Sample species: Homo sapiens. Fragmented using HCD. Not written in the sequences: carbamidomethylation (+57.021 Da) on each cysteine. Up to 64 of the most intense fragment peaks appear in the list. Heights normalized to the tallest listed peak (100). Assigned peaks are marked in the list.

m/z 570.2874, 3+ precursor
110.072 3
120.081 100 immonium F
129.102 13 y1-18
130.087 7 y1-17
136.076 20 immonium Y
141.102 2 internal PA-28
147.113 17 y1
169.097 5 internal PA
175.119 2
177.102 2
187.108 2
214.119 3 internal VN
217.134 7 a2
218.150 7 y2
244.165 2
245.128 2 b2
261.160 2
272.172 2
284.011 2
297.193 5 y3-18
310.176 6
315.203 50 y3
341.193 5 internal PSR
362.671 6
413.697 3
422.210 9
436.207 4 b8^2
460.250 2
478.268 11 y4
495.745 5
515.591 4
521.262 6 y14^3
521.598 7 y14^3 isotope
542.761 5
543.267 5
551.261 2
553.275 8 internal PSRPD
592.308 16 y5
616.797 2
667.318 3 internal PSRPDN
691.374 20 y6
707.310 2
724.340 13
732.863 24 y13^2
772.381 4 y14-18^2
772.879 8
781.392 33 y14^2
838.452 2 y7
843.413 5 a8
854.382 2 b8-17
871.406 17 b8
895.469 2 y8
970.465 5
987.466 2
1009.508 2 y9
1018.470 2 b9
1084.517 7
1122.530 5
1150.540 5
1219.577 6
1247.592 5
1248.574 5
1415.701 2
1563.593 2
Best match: FPSRPDNGFVNYPAK
Assignment confidence: 0.99
PTMs: none
Intensity explained: 76%
Backbone bonds with an ion: 11 of 14
Protein's organism: Homo sapiens
Stretches of unproven order: S3-D6